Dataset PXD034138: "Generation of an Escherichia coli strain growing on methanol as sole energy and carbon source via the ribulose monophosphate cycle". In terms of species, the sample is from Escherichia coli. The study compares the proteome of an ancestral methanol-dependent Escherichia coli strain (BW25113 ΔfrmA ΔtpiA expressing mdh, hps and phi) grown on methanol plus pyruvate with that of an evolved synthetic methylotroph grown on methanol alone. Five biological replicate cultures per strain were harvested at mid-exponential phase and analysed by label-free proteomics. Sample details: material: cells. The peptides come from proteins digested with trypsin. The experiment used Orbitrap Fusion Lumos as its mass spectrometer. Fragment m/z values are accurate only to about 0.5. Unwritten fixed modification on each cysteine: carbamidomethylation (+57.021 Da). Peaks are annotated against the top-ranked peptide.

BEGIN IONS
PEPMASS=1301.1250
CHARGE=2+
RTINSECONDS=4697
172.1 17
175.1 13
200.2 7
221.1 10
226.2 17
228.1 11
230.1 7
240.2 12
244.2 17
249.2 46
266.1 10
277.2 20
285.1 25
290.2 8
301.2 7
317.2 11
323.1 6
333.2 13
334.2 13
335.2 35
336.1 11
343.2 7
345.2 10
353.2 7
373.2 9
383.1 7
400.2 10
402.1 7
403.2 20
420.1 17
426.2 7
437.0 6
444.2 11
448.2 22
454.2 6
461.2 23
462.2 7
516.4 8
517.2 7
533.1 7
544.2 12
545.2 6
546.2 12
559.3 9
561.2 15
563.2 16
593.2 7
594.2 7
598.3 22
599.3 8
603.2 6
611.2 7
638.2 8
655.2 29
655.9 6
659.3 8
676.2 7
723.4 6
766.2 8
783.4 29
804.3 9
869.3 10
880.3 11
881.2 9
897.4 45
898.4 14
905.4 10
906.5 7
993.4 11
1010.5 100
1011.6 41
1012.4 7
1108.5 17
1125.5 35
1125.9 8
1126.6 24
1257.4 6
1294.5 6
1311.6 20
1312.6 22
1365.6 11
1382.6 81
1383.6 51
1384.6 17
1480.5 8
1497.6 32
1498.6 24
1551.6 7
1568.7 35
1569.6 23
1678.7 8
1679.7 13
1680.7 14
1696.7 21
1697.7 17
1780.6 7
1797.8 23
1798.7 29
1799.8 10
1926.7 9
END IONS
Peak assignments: 175.1 y1; 228.1 y2-H2O; 249.2 a2; 277.2 b2; 333.2 y3; 334.2 b3; 420.1 a4; 444.2 y4-NH3; 448.2 b4; 461.2 y4; 462.2 y4 M+1; 544.2 b5-NH3; 561.2 b5; 598.3 y5; 599.3 y5 M+1; 638.2 y6-NH3; 655.2 y6; 659.3 b6-NH3; 676.2 b6; 783.4 y7; 804.3 b7; 880.3 y8-NH3; 897.4 y8; 898.4 y8 M+1; 905.4 b8; 906.5 b8 M+1; 993.4 y9-NH3; 1010.5 y9; 1011.6 y9 M+1; 1108.5 y10-NH3; 1125.5 y10; 1294.5 y11-NH3; 1311.6 y11; 1365.6 y12-NH3; 1382.6 y12; 1383.6 y12 M+1; 1480.5 y13-NH3; 1497.6 y13; 1498.6 y13 M+1; 1551.6 y14-NH3; 1568.7 y14; 1569.6 y14 M+1; 1678.7 y15-H2O; 1679.7 y15-NH3; 1680.7 y15-NH3 M+1; 1696.7 y15; 1697.7 y15 M+1; 1797.8 y16; 1798.7 y16 M+1
Proposed sequence: LYGNLDKTQADAWDINQGHQSAR
Estimated confidence: 0.99
Chemical formula: C111H169N35O38
Matched intensity: 66%
Bond coverage: 20 of 22
Precursor neutral mass: 2600.235 Da
Residues the ladder does not order: L1-Y2, S21-A22